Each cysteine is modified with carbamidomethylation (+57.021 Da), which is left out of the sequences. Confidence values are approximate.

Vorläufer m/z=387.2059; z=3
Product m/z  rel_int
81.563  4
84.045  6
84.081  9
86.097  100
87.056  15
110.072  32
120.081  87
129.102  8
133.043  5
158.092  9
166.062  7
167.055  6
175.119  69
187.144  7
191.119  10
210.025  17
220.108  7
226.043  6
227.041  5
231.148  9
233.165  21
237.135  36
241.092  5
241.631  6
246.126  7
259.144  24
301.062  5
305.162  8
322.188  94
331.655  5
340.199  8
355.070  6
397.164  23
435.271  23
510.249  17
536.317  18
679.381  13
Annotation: 175.119 [y1+ +R], 322.188 [y2+ +F], 435.271 [y3+ +L], 536.317 [y4+ +T], 237.135 [b2+ +VH], 397.164 [b3+ +C], 510.249 [b4+ +L], 158.092 [y1-NH3+], 305.162 [y2-NH3+], 86.097 [immonium L/I], 87.056 [immonium N], 110.072 [immonium H], 120.081 [immonium F], 133.043 [immonium C(cam)]
What it could be:
  VHCLNTLFR | 99%
Modified residues: only the fixed ones | Formula: C51H82N16O13S | Bonds covered: 7 of 8 | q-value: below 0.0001 | Source protein: ATP-dependent RNA helicase cgh-1 (cgh-1, Q95YF3) | Species: Caenorhabditis elegans | Neutral mass: 1158.596 Da | Stretches of unproven order: V1-H2

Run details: Species sampled: Caenorhabditis elegans. Enzyme used for proteolysis: trypsin. The measurements used Q Exactive HF as the mass spectrometer and HCD for fragmentation.